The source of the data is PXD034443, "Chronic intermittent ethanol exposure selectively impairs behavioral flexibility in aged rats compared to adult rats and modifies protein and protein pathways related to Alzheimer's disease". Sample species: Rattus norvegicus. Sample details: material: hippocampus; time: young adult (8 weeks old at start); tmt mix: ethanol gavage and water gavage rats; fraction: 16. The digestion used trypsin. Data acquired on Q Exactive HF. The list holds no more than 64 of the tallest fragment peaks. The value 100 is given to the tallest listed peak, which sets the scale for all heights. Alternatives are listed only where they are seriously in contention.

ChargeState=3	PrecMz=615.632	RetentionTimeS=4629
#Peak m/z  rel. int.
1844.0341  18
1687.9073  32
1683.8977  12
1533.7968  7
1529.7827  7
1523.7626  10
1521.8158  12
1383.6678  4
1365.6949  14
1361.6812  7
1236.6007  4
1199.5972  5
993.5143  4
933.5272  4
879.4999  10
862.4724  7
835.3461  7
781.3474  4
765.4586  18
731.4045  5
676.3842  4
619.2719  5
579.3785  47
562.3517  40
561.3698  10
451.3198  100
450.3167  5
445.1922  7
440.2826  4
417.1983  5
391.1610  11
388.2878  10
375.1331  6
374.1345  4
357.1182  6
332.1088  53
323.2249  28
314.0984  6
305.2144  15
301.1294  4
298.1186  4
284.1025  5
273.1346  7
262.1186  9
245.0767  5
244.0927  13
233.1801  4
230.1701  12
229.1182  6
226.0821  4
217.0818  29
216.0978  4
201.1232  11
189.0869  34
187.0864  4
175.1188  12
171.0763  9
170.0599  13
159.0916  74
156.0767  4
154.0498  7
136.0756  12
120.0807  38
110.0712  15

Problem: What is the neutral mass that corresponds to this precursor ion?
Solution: 1843.874 Da = 3 × (m/z − 1.00728).

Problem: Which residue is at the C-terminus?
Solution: Lysine, K.

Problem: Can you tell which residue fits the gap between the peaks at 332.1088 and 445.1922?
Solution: A residue mass of 113.0841, that of leucine or isoleucine (L/I), matches the observed gap of 113.0834.

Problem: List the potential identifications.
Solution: SEDLFNEMNWQK(tmtpro)
Confidence: very strong
Also possible: none close

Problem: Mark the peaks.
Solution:
* 451.3198 = y1
* 579.3785 = y2
* 765.4586 = y3
* 879.4999 = y4
* 217.0818 = b2
* 332.1088 = b3
* 445.1922 = b4
* 835.3461 = b7
* 561.3698 = y2-H2O
* 562.3517 = y2-NH3
* 862.4724 = y4-NH3
* 993.5143 = y5-NH3
* 1236.6007 = y7-NH3
* 1383.6678 = y8-NH3
* 314.0984 = b3-H2O
* 189.0869 = a2
* 417.1983 = a4
* 201.1232 = DL-CO internal
* 216.0978 = NE-CO internal
* 226.0821 = NE-H2O internal
* 229.1182 = DL internal
* 244.0927 = NE internal
* 245.0767 = ED internal
* 262.1186 = FN internal
* 273.1346 = NW-CO internal
* 301.1294 = NW internal
* 375.1331 = NEM internal
* 391.1610 = FNE internal
* 120.0807 = imm. F
* 159.0916 = imm. W
* 305.2144 = whole tag

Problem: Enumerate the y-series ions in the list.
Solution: y1, y2, y3 and y4.

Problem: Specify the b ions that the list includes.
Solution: b2, b3, b4 and b7.

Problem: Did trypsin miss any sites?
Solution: No site was missed.

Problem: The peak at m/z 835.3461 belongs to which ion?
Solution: The signal at m/z 835.3461 is annotated b7: the first 7 residues (SEDLFNE), charge 1+.